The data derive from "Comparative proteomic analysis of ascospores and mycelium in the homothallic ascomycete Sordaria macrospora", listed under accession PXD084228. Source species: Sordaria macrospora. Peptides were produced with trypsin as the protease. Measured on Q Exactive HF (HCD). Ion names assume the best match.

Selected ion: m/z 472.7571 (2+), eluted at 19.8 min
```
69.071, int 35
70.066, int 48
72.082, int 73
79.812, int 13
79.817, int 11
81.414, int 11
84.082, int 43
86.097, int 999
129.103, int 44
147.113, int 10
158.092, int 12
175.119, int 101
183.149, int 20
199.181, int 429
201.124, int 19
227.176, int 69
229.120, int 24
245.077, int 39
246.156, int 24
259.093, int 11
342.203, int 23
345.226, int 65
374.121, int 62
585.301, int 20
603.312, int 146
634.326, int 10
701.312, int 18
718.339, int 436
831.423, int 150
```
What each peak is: imm V = 72.082, imm L/I = 86.097, y1-NH3 = 158.092, y1 = 175.119, a2 = 199.181, int LD-CO = 201.124, b2 = 227.176, int LD = 229.120, int DE = 245.077, y2 = 246.156, int EE = 259.093, b3 = 342.203, y3 = 345.226, int DEE = 374.121, y5-H2O = 585.301, y5 = 603.312, y6-NH3 = 701.312, y6 = 718.339, y7 = 831.423
What it could be:
1. ILDEEVAR: 99%
Modifications: none
Calculated mass: 943.4975 Da
Bond coverage: 6 of 7
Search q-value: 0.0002
Neutral mass: 943.500 Da